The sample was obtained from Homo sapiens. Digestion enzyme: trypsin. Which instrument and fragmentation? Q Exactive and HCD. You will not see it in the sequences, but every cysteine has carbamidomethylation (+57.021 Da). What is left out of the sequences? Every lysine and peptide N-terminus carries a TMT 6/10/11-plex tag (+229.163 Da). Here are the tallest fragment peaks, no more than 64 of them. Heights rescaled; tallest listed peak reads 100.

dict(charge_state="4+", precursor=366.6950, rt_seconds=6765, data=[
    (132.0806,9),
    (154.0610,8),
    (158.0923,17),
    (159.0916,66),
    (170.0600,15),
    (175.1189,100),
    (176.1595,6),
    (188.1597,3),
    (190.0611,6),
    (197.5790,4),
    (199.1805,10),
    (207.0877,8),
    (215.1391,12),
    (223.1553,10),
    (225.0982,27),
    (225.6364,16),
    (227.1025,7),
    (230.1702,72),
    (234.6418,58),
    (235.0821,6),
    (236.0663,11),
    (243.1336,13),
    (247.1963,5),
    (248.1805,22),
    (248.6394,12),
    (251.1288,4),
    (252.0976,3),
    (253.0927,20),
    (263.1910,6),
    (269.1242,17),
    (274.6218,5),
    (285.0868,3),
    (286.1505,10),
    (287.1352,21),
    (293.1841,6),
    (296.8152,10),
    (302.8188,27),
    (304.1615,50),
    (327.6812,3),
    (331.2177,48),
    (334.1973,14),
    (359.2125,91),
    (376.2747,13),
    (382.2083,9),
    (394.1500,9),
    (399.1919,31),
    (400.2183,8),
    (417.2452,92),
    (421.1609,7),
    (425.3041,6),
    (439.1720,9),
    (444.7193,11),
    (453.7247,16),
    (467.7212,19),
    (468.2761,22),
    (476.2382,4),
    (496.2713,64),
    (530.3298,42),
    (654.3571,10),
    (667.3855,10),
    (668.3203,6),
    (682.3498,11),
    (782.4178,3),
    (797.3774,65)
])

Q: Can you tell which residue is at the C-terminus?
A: It is arginine (R).

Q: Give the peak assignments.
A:
y1+: 175.1189
y2+: 304.1615
y3+: 417.2452
y4+: 530.3298
y5+: 667.3855
y5++: 334.1973
y6+: 782.4178
b1+: 359.2125
b2+: 496.2713
b2++: 248.6394
b3+: 682.3498
b4+: 797.3774
b4++: 399.1919
b5++: 467.7212
y1-NH3+: 158.0923
y2-H2O+: 286.1505
y2-NH3+: 287.1352
y3-NH3+: 400.2183
y7-NH3++: 476.2382
a1+: 331.2177
a2+: 468.2761
a3+: 654.3571
internal-LE-CO: 215.1391
internal-DH-CO: 225.0982
internal-LE: 243.1336
internal-DH: 253.0927
internal-HWD: 439.1720
imm(W): 159.0916
cleaved tag: 230.1702

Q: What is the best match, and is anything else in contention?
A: EHWDHLLER (confidence 99%)